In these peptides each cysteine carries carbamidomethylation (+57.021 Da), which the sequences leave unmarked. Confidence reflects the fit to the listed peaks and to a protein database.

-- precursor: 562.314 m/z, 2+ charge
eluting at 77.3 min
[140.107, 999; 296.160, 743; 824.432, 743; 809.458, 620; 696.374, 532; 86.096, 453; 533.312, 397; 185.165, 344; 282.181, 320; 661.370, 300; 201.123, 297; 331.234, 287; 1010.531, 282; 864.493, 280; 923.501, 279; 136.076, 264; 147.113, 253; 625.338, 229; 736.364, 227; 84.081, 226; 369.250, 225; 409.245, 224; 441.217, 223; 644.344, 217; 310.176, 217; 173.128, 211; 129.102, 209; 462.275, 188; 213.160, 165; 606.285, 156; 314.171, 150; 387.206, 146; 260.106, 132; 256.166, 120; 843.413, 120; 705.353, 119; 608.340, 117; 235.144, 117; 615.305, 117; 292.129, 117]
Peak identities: 147.113: y1 +K; 331.234: y2 +K(prop); 462.275: y3 +M; 533.312: y4 +A; 661.370: y5 +Q; 824.432: y6 +Y; 923.501: y7 +V; 1010.531: y8 +S; 201.123: b2 +LS; 129.102: y1-H2O; 282.181: b3-H2O; 644.344: b6-H2O; 173.128: a2; 387.206: int(AMK(prop)); 84.081: imm. K-NH3; 86.096: imm. L/I; 136.076: imm. Y
Best hit: LSVYQAMK(prop)K
P(correct): 90%
Chemical formula: C51H86N12O14S; Calculated monoisotopic mass: 1122.6107 Da; Intensity explained: 45%; Cleavages seen: 8 of 8; Protein match: Plectin (PLEC, Q15149); Residues: 4084-4092; Taxon: Homo sapiens; Observed mass: 1122.613 Da

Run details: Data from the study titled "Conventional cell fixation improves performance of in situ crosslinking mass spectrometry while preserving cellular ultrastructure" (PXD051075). The study covers Escherichia coli and Homo sapiens. Conditions of this sample: strain: A549; material: cells; treatment: 4% formaldehyde fixation; dose: 1 mM labeling reagent; time: 30 min labeling; medium: Ham's F-12K with 10% FBS. Digestion: trypsin. Run on Orbitrap Eclipse, fragmented with HCD.